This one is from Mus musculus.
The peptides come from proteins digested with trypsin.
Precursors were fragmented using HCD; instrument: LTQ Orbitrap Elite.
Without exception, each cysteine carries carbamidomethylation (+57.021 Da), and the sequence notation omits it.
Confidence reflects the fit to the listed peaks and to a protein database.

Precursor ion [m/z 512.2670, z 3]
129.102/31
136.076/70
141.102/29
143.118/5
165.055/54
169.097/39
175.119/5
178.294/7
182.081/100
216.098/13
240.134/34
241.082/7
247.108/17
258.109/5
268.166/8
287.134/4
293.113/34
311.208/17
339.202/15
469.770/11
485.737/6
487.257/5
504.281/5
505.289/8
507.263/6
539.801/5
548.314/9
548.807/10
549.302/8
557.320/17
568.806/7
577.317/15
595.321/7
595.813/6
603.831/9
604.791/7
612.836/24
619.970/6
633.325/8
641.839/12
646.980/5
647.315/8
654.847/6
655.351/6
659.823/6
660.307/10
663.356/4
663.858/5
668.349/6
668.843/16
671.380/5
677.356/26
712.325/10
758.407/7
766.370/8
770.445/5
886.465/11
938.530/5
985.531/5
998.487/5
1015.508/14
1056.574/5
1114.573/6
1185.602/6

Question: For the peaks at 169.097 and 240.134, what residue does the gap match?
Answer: The gap amounts to 71.037; the matching residue is alanine (A) at residue mass 71.037.

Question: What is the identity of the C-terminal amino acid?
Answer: Tyrosine, i.e. Y.

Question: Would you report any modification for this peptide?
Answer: No, nothing to report.

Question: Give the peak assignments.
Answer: [(182.081, "y1 +Y"), (169.097, "b2 +AP"), (240.134, "b3 +A"), (339.202, "b4 +V"), (938.530, "b10"), (469.770, "b10^2"), (505.289, "b11^2 +A"), (548.807, "b12^2 +S"), (612.836, "b13^2 +Q"), (677.356, "b14^2 +E"), (293.113, "y2-18"), (539.801, "b12-18^2"), (603.831, "b13-18^2"), (668.349, "b14-18^2"), (668.843, "b14-17^2"), (141.102, "a2"), (311.208, "a4"), (216.098, "internal SQ"), (258.109, "internal QE"), (268.166, "internal PAV"), (287.134, "internal ASQ"), (136.076, "immonium Y")]

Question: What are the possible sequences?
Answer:
  APAVGKKASQASQEY (99%)